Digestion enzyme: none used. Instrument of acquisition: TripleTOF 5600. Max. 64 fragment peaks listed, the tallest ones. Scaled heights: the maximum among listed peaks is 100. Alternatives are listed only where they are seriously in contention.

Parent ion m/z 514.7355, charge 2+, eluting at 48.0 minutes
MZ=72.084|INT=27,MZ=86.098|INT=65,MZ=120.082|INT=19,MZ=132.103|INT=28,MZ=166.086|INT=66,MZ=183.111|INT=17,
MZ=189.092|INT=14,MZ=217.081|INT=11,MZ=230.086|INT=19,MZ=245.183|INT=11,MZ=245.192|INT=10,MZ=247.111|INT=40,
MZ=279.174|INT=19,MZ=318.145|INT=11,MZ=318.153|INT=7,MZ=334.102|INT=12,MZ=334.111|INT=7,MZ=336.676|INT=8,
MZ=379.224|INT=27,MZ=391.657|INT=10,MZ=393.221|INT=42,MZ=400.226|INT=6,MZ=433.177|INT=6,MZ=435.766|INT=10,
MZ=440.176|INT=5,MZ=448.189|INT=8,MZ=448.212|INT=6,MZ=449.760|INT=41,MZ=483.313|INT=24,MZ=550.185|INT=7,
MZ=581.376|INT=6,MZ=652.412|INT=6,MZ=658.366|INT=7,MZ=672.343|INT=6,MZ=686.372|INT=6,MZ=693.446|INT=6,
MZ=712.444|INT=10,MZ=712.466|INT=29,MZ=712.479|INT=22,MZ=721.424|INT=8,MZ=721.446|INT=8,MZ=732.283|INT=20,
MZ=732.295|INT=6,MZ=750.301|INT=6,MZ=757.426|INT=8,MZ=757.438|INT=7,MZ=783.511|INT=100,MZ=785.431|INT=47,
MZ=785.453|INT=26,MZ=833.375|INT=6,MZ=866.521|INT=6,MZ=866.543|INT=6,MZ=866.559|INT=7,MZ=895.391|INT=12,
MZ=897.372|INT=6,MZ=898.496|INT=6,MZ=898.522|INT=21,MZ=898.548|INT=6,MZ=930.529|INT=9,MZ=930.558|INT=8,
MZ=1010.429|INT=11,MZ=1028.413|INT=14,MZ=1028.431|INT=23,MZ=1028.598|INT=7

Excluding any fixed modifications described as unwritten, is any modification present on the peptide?
Yes, the peptide has oxidation on M5.

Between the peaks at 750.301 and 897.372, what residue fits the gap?
Taking the difference yields 147.071, in agreement with phenylalanine (F), residue mass 147.068.

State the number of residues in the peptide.
Residue count: 9.

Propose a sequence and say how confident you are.
SEGEM[Oxidation]VTFI 95%

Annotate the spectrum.
y1 +I: 132.103
y2 +F: 279.174
b2 +SE: 217.081
b5 +GEM[Oxidation]: 550.185
b7 +VT: 750.301
b8 +F: 897.372
b7-18: 732.283
b8-64: 833.375
imm L/I: 86.098
imm F: 120.082
Likely co-fragmented peptide: VM[Oxidation]APRTLLL, charge 2, m/z 515.31; its peaks: b2 247.111, b3 318.153, y6 712.479, y7 783.511, b8 898.522